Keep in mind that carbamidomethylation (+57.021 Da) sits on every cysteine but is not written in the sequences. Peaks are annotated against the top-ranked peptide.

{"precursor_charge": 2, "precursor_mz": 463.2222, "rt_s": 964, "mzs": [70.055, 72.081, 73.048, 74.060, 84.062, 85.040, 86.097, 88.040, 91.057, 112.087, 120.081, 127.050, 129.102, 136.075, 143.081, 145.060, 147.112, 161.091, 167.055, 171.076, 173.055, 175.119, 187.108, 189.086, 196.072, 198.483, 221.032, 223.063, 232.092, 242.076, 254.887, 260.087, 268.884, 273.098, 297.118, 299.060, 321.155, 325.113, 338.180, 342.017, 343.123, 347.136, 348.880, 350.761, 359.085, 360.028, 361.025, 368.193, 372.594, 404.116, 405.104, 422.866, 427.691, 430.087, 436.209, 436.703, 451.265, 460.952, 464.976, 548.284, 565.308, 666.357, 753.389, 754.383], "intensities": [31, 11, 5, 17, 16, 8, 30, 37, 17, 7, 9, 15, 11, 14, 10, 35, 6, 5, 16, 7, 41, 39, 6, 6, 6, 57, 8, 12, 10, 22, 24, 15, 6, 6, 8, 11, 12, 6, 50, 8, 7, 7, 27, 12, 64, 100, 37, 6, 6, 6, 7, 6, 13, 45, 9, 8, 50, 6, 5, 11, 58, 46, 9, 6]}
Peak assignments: 74.060 is imm(T), 86.097 is imm(L/I), 88.040 is a1, 112.087 is imm(R-NH3), 136.075 is imm(Y), 145.060 is a2, 161.091 is internal ST-CO, 171.076 is internal ST-H2O, 173.055 is b2, 175.119 is y1, 189.086 is internal ST, 232.092 is a3, 242.076 is b3-H2O, 260.087 is b3, 321.155 is y2-NH3, 338.180 is y2, 343.123 is b4-H2O, 368.193 is y6-H2O 2+, 451.265 is y3, 548.284 is y4-NH3, 565.308 is y4, 666.357 is y5, 753.389 is y6
ID: DGSTNLYR
Estimated confidence: firm
Modified residues: none
Elemental formula: C38H60N12O15
Calculated monoisotopic mass: 924.4301 Da
Precursor error: -0.3 ppm
Backbone bonds with an ion: 6 of 7
Source protein: Regenerating islet-derived protein 4 (Reg4, Q9D8G5)
Position in protein: 108-115
Measured neutral mass: 924.430 Da
Termini: one end was not made by the enzyme

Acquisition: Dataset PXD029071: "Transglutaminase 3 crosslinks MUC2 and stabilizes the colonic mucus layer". Biological source: Mus musculus. Colonic mucus scraped, reduced, separated by composite agarose-PAGE, Alcian Blue stained; MUC2 bands excised, reduced/alkylated, in-gel digested with trypsin then AspN, C18 stage-tip desalted; LC-MS/MS on Q Exactive HF. Enzyme: trypsin. Note that the instrument was Q Exactive HF.